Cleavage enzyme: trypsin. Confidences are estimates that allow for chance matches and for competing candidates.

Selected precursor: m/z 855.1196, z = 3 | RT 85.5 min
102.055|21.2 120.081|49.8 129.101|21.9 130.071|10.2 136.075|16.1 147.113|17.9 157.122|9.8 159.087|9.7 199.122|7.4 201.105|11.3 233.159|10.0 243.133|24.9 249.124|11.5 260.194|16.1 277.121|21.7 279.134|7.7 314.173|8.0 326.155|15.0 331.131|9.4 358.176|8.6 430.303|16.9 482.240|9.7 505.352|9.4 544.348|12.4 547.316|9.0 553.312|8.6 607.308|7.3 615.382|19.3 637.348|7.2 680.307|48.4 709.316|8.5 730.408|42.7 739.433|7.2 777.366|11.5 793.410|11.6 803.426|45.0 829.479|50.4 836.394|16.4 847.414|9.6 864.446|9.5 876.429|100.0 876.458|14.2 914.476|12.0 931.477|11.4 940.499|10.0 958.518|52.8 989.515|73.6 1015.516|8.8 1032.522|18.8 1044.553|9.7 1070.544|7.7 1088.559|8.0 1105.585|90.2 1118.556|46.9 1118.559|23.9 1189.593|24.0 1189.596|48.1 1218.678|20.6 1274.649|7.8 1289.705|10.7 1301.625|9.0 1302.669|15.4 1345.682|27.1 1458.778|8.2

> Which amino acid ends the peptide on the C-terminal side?
K, that is, lysine.

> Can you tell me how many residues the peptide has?
A total of 25 residues.

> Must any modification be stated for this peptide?
No modifications to list.

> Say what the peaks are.
y(1) +K	147.113
y(2) +L	260.194
y(4) +GI	430.303
y(5) +N	544.348
y(6) +A	615.382
y(7) +D	730.408
y(8) +V	829.479
y(9) +E	958.518
y(10) +F	1105.585
y(11) +I	1218.678
y(12) +A	1289.705
b(5)	482.240
b(9)	836.394
b(11) +PV	1032.522
b(13) +LE	1274.649
b(14) +A	1345.682
b(15) +I	1458.778
y(9)-H2O	940.499
y(10)-NH3	1088.559
a(2)	129.101
int LEA	314.173
int PPM	326.155
immonium E	102.055
immonium F	120.081

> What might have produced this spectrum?
GVPPMPAGEPVLEAIFEVDANGILK
Confidence: 99%

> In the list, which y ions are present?
y1, y2, y4, y5, y6, y7, y8, y9, y10, y11 and y12.